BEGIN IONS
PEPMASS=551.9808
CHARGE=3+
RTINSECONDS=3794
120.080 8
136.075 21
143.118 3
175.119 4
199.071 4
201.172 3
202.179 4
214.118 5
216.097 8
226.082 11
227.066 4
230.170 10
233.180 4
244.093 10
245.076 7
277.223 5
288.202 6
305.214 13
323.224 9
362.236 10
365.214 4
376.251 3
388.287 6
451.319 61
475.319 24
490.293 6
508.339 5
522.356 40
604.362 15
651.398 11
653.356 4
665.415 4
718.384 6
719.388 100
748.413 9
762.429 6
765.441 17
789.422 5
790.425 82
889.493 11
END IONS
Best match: (tmtpro)-GLEDAVNEAK(tmtpro)
Estimated confidence: 99%
Monoisotopic mass: 1652.9230 Da | Matched intensity: 78% | Backbone bonds with an ion: 9 of 9 | From protein: Collagen alpha-1(VI) chain (COL6A1, P12109) | Species: Homo sapiens | Neutral mass: 1652.921 Da | Cleavage: one end was not made by the enzyme | Order taken from the database: none
Marked peaks: 451.319 is y1 | 522.356 is y2 | 651.398 is y3 | 765.441 is y4 | 362.236 is b1 | 475.319 is b2 | 604.362 is b3 | 719.388 is b4 | 790.425 is b5 | 889.493 is b6 | 748.413 is y4-NH3 | 762.429 is a5 | 214.118 is VN internal | 216.097 is NE-CO internal | 226.082 is NE-H2O internal | 227.066 is ED-H2O internal | 244.093 is NE internal | 245.076 is ED internal | 305.214 is cleaved tag

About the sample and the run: The biological material was derived from Homo sapiens. Proteins were digested with trypsin. The measurements used Orbitrap Exploris 480 as the mass spectrometer and HCD for fragmentation.